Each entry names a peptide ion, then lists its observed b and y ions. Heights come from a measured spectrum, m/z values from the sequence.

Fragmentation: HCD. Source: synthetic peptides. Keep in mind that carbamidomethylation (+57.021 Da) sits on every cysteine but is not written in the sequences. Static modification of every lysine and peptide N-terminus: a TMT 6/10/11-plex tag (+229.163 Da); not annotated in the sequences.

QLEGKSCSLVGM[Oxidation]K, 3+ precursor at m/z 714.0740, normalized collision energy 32
358.2288/60 [b1]
376.2757/20 [y1]
471.3128/20 [b2]
507.8210/40 [b5²⁺]
580.3326/40 [y3]
600.3555/40 [b3]
631.3524/20 [b7²⁺]
674.8684/60 [b8²⁺]
679.4010/20 [y4]
731.4104/100 [b9²⁺]
770.9332/20 [y10²⁺]
780.9446/100 [b10²⁺]
809.4554/40 [b11²⁺]
891.9965/40 [y12²⁺]

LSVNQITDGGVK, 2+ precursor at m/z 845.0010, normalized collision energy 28
343.2543/31 [b1]
376.2757/30 [y1]
430.2863/14 [b2]
475.3441/5 [y2]
529.3547/22 [b3]
532.3656/5 [y3]
589.3871/100 [y4]
643.3976/12 [b4]
704.4140/12 [y5]
771.4562/21 [b5]
805.4617/30 [y6]
884.5403/21 [b6]
918.5458/15 [y7]
985.5880/8 [b7]
1046.6044/8 [y8]
1100.6149/61 [b8]
1160.6472/17 [y9]
1214.6578/3 [b10]
1259.7157/7 [y10]
1313.7262/12 [b11]
1346.7477/22 [y11]

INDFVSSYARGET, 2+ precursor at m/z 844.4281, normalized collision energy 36
120.0655/3 [y1]
306.1296/1 [y3]
343.2543/47 [b1]
457.2972/18 [b2]
462.2307/6 [y4]
533.2678/5 [y5]
572.3242/100 [b3]
691.8669/15 [b10²⁺]
696.3311/4 [y6]
719.3926/34 [b4]
720.3777/10 [b11²⁺]
783.3632/6 [y7]
784.8990/16 [b12²⁺]
818.4610/23 [b5]
870.3952/14 [y8]
905.4930/11 [b6]
969.4636/10 [y9]
992.5250/13 [b7]
1116.5320/40 [y10]
1155.5884/5 [b8]
1226.6255/7 [b9]
1231.5590/6 [y11]
1345.6019/21 [y12]

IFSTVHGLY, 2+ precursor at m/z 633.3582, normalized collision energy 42
182.0812/9 [y1]
295.1652/2 [y2]
343.2543/23 [b1]
457.7685/12 [b6²⁺]
486.2792/11 [b7²⁺]
489.2456/5 [y4]
490.3227/18 [b2]
577.3547/39 [b3]
678.4024/100 [b4]
777.4708/71 [b5]

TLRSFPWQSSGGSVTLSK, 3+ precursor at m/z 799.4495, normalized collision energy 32
300.7052/5 [b3²⁺]
331.2179/5 [b1]
344.2212/4 [b4²⁺]
376.2757/30 [y1]
417.7554/9 [b5²⁺]
444.3019/2 [b2]
463.3078/72 [y2]
466.2818/8 [b6²⁺]
532.8111/2 [y9²⁺]
559.3214/16 [b7²⁺]
576.3918/40 [y3]
600.4031/3 [b3]
623.3507/54 [b8²⁺]
666.8668/33 [b9²⁺]
677.4395/100 [y4]
687.4351/2 [b4]
710.3828/22 [b10²⁺]
738.8935/22 [b11²⁺]
767.4042/32 [b12²⁺]
776.5079/27 [y5]
781.9224/7 [y13²⁺]
810.9202/68 [b13²⁺]
834.5035/14 [b5]
860.4544/42 [b14²⁺]
863.5400/13 [y6]
910.9783/39 [b15²⁺]
920.5614/16 [y7]
967.5203/16 [b16²⁺]
977.0232/3 [y16²⁺]
977.5829/30 [y8]
1011.0363/11 [b17²⁺]
1033.5652/8 [y17²⁺]
1064.6149/25 [y9]
1117.6356/12 [b7]
1151.6470/39 [y10]
1245.6942/12 [b8]
1279.7056/8 [y11]
1332.7262/4 [b9]
1419.7582/4 [b10]
1465.7848/4 [y12]
1476.7797/3 [b11]
1533.8011/3 [b12]
1562.8376/3 [y13]
1620.8331/4 [b13]

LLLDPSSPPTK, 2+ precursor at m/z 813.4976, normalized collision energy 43
343.2543/91 [b1]
376.2757/26 [y1]
456.3383/66 [b2]
477.3234/6 [y2]
569.4224/22 [b3]
574.3762/32 [y3]
671.4290/100 [y4]
684.4493/99 [b4]
758.4610/14 [y5]
781.5021/2 [b5]
845.4930/4 [y6]
868.5341/5 [b6]
942.5458/41 [y7]
955.5662/4 [b7]
1057.5728/3 [y8]
1170.6567/2 [y9]

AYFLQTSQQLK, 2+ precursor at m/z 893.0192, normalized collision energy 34
301.2073/91 [b1]
376.2757/100 [y1]
464.2707/87 [b2]
489.3598/50 [y2]
611.3391/93 [b3]
617.4184/39 [y3]
724.4232/75 [b4]
745.4769/23 [y4]
832.5090/49 [y5]
852.4817/65 [b5]
933.5566/63 [y6]
953.5294/26 [b6]
1040.5614/13 [b7]
1061.6152/46 [y7]
1168.6200/16 [b8]
1174.6993/37 [y8]
1296.6786/22 [b9]
1321.7677/28 [y9]
1409.7626/17 [b10]
1484.8311/18 [y10]

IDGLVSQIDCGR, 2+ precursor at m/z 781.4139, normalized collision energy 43
175.1190/26 [y1]
232.1404/9 [y2]
343.2543/17 [b1]
392.1711/100 [y3]
458.2812/35 [b2]
507.1980/6 [y4]
515.3027/29 [b3]
620.2820/3 [y5]
628.3867/36 [b4]
727.4551/13 [b5]
748.3406/2 [y6]
814.4872/6 [b6]
835.3727/5 [y7]
934.4411/2 [y8]
942.5458/4 [b7]
1047.5251/1 [y9]
1104.5466/16 [y10]
1170.6567/1 [b9]
1219.5736/3 [y11]
1387.7089/1 [b11]

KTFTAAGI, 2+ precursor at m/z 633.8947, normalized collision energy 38
132.1019/8 [y1]
189.1234/14 [y2]
260.1605/4 [y3]
468.7996/84 [b4²⁺]
504.3181/100 [b5²⁺]
539.8367/62 [b6²⁺]
568.3474/37 [b7²⁺]
587.4281/7 [b1]
688.4758/3 [b2]
835.5442/3 [b3]
936.5919/4 [b4]
1007.6290/4 [b5]
1078.6661/2 [b6]
1135.6876/1 [b7]

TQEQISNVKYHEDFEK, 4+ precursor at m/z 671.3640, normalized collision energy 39
331.2179/26 [b1]
376.2757/95 [y1]
384.2105/4 [y4²⁺]
459.2765/62 [b2]
505.3183/43 [y2]
517.2612/18 [y6²⁺]
551.6398/3 [y9³⁺]
588.3190/79 [b3]
589.6541/2 [y10³⁺]
596.3333/5 [b11³⁺]
598.7929/2 [y7²⁺]
618.6648/5 [y11³⁺]
639.3475/9 [b12³⁺]
652.3867/61 [y3]
677.6898/15 [b13³⁺]
716.3776/100 [b4]
743.9351/51 [b9²⁺]
767.4137/49 [y4]
777.4219/23 [y8²⁺]
825.4668/24 [b10²⁺]
826.9561/12 [y9²⁺]
829.4617/20 [b5]
883.9775/9 [y10²⁺]
896.4563/36 [y5]
916.4937/7 [b6]
927.4935/28 [y11²⁺]
984.0356/6 [y12²⁺]
1030.5366/10 [b7]
1033.5151/13 [y6]
1129.6051/4 [b8]
1196.5785/6 [y7]

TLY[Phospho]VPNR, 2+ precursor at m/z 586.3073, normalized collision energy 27
175.1190/92 [y1]
289.1619/13 [y2]
331.2179/43 [b1]
386.2146/43 [y3]
444.3019/13 [b2]
485.2831/8 [y4]
687.3316/24 [b3]
728.3127/14 [y5]
786.4000/100 [b4]
841.3968/35 [y6]
997.4957/58 [b6]

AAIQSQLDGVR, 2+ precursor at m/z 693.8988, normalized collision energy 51
175.1190/83 [y1]
274.1874/3 [y2]
301.2073/77 [b1]
331.2088/86 [y3]
372.2444/100 [b2]
446.2358/3 [y4]
485.3285/48 [b3]
559.3198/2 [y5]
613.3871/22 [b4]
700.4191/6 [b5]
774.4105/1 [y7]
828.4777/2 [b6]

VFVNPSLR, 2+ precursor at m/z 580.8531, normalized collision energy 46
175.1190/100 [y1]
288.2030/9 [y2]
329.2386/73 [b1]
375.2350/2 [y3]
472.2878/27 [y4]
476.3070/96 [b2]
575.3754/56 [b3]
586.3307/8 [y5]
685.3992/8 [y6]
689.4184/63 [b4]
786.4711/3 [b5]
832.4676/13 [y7]
873.5032/2 [b6]